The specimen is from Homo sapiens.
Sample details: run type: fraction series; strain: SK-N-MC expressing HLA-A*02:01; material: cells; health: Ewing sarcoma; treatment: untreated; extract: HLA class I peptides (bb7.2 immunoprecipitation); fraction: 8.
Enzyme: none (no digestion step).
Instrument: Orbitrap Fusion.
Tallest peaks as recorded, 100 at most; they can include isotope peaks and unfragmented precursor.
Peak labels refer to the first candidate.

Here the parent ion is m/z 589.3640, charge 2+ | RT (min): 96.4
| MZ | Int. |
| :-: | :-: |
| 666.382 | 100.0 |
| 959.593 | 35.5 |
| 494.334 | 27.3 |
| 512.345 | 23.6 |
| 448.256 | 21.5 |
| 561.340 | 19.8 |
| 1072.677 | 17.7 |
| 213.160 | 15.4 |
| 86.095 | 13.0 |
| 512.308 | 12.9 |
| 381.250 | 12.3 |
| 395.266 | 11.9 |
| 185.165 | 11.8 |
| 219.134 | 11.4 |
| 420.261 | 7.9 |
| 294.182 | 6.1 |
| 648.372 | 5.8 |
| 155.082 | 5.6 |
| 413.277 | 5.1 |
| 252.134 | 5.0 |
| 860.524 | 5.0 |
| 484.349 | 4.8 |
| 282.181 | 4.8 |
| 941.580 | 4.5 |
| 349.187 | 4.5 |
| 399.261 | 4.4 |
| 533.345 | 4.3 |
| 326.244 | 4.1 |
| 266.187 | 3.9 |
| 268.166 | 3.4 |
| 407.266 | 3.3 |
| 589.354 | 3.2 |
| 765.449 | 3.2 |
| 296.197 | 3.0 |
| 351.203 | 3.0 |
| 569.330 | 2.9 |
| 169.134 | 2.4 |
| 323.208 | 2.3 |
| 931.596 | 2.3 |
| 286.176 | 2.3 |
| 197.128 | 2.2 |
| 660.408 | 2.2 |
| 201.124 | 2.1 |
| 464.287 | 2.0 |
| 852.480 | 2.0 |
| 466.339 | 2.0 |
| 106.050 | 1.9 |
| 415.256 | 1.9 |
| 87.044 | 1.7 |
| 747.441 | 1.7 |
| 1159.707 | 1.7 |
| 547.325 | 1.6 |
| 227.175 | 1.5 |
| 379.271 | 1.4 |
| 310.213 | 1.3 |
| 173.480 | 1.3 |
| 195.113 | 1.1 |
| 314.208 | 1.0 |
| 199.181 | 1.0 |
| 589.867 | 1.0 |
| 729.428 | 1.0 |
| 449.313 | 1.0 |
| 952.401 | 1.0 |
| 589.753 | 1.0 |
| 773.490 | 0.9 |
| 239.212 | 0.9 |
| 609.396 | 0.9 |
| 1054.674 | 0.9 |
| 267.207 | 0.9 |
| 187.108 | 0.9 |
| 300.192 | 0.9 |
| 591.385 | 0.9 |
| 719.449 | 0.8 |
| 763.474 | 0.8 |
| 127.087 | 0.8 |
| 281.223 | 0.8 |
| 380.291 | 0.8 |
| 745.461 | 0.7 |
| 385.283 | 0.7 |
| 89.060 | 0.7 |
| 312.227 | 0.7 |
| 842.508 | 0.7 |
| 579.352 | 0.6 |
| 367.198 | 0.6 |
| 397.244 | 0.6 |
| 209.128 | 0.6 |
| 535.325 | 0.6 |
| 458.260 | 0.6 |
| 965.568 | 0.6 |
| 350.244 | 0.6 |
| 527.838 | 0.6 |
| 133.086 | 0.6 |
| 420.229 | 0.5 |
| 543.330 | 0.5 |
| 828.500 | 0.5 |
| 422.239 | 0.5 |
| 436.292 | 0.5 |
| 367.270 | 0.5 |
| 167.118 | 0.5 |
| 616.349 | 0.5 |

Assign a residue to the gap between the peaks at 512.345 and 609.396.
The gap amounts to 97.051; the matching residue is proline (P) at residue mass 97.053.

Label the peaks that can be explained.
106.050 [y1 +S] | 219.134 [y2 +L] | 415.256 [y4 +PV] | 512.308 [y5 +P] | 569.330 [y6 +G] | 666.382 [y7 +P] | 765.449 [y8 +V] | 852.480 [y9 +S] | 965.568 [y10 +L] | 213.160 [b2 +VL] | 326.244 [b3 +L] | 413.277 [b4 +S] | 512.345 [b5 +V] | 609.396 [b6 +P] | 763.474 [b8 +GP] | 860.524 [b9 +P] | 959.593 [b10 +V] | 1072.677 [b11 +L] | 201.124 [y2-18] | 300.192 [y3-18] | 397.244 [y4-18] | 648.372 [y7-18] | 747.441 [y8-18] | 395.266 [b4-18] | 494.334 [b5-18] | 591.385 [b6-18] | 745.461 [b8-18] | 842.508 [b9-18] | 941.580 [b10-18] | 1054.674 [b11-18] | 185.165 [a2] | 385.283 [a4] | 484.349 [a5] | 931.596 [a10] | 127.087 [internal PG-28] | 155.082 [internal PG] | 167.118 [internal PP-28] | 169.134 [internal VP-28] | 187.108 [internal SV] | 195.113 [internal PP] | 197.128 [internal VP] | 199.181 [internal LL-28] | 227.175 [internal LL] | 252.134 [internal PGP] | 294.182 [internal PPV] | 296.197 [internal LLS-18] | 310.213 [internal PVL] | 314.208 [internal LLS] | 349.187 [internal PGPP] | 351.203 [internal VPGP] | 407.266 [internal PPVL] | 448.256 [internal PGPPV] | 561.340 [internal PGPPVL] | 86.095 [imm L/I]

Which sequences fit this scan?
VLLSVPGPPVLS (0.99)